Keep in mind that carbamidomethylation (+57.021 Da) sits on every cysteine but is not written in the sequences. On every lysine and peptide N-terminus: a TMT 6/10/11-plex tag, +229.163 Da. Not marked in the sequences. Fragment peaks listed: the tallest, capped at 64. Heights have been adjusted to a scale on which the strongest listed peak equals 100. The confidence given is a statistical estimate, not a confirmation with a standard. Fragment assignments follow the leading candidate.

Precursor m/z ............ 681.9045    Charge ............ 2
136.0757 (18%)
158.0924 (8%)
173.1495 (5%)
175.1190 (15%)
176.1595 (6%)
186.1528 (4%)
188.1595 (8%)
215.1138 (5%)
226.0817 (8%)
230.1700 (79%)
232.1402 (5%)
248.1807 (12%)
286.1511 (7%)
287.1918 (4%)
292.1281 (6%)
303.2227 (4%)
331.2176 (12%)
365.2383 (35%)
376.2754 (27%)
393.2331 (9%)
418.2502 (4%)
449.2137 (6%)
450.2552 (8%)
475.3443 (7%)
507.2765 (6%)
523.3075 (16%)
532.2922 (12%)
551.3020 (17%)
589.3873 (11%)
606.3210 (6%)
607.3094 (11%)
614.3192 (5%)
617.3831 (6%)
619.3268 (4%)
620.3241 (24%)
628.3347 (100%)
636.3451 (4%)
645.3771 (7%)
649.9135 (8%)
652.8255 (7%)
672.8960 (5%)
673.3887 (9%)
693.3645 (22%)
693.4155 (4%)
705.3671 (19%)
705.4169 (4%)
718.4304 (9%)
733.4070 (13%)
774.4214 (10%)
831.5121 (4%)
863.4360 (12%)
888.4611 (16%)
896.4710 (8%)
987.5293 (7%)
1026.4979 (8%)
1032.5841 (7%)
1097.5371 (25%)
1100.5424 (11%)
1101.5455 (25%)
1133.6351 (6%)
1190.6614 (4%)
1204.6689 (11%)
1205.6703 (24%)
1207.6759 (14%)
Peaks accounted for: 376.2754 y1 +K; 475.3443 y2 +V; 589.3873 y3 +N; 718.4304 y4 +E; 831.5121 y5 +L; 1032.5841 y7 +SN; 331.2176 b1 +T; 418.2502 b2 +S; 532.2922 b3 +N; 645.3771 b4 +L; 774.4214 b5 +E; 888.4611 b6 +N; 987.5293 b7 +V; 303.2227 a1; 617.3831 a4; 672.8960 precursor-H2O++; 673.3887 precursor-NH3++; 230.1700 cleaved tag
Likeliest peptide: TSNLENVK (0.99)
Mods: only the fixed ones; Explained intensity: 29%; Precursor neutral mass: 1361.794 Da

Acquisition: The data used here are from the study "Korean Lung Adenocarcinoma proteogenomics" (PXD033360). Organism(s): Homo sapiens. Conditions of this sample: material: lung tissue; clinical group: never-smoker lung adenocarcinoma without EGFR or ALK alteration; extract: tryptic peptides, high-pH reversed-phase fraction, global proteome; fraction: 20. Protein cleavage by trypsin. How were the spectra acquired? On Q Exactive, using HCD.